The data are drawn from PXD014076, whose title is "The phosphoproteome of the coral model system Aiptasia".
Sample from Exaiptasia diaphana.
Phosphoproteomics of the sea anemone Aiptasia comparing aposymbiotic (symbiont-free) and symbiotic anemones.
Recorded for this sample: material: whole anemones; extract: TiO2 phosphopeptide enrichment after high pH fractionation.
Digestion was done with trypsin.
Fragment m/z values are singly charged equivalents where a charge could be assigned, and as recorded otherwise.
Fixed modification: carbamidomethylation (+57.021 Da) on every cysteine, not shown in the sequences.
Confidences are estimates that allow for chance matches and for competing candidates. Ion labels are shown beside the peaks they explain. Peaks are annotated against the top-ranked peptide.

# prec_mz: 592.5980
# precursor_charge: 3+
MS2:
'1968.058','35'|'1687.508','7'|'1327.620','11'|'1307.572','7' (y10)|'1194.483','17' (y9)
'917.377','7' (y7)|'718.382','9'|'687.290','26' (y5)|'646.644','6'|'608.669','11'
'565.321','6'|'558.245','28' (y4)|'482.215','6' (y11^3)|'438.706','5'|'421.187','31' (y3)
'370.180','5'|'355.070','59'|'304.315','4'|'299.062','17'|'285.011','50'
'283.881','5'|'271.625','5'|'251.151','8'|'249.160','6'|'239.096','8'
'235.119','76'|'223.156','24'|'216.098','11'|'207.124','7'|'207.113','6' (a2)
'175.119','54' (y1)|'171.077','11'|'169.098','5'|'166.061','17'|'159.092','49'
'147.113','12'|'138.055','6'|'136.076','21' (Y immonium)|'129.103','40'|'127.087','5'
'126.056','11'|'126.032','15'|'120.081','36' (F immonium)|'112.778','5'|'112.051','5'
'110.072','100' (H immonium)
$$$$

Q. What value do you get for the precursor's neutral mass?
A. First m/z − 1.00728, then × 3: 1774.772 Da.

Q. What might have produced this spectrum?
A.
1) FSPHIYNTEEHMDR	0.99